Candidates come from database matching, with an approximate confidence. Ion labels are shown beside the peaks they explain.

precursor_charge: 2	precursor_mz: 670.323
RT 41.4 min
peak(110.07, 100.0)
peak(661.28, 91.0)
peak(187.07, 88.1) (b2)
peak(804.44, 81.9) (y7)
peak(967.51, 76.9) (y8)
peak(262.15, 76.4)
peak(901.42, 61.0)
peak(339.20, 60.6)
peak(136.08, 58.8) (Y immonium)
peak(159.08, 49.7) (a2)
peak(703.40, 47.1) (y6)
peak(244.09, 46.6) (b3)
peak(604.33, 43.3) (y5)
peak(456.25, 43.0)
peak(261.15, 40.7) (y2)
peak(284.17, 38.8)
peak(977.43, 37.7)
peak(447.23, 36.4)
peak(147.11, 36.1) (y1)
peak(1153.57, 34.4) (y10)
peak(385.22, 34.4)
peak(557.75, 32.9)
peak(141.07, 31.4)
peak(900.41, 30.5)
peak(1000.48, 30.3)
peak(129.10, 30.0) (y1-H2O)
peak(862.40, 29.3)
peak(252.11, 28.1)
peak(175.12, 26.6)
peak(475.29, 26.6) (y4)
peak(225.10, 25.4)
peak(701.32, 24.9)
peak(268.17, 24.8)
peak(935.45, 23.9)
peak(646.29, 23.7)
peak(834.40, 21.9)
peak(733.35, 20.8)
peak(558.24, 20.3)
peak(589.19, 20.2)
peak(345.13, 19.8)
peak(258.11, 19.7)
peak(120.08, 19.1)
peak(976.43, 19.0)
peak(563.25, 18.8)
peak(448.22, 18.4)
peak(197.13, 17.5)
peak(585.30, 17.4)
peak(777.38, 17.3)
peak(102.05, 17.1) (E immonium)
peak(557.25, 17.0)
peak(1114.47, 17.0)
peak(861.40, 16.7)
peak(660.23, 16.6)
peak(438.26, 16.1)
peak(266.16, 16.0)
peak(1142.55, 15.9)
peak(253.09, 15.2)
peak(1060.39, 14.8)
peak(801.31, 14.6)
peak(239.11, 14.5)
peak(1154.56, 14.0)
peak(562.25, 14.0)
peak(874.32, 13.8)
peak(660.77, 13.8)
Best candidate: GEGEYTVETINK
ID confidence: 0.99
Theoretical neutral mass: 1338.6303 Da | Organism: Vibrio cholerae | Neutral mass: 1338.631 Da

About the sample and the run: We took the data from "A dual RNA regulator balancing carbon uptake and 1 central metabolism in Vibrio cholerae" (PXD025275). The sample was prepared from Vibrio cholerae O1 biovar El Tor str. N16961. Sample details: material: cell lysate immunoprecipitate; genotype: wild type with empty vector control; treatment: anti-FLAG pull-down; medium: LB; time: mid-log phase. Proteins were digested with trypsin. The instrument in this experiment was Q Exactive Plus; ions were fragmented by HCD.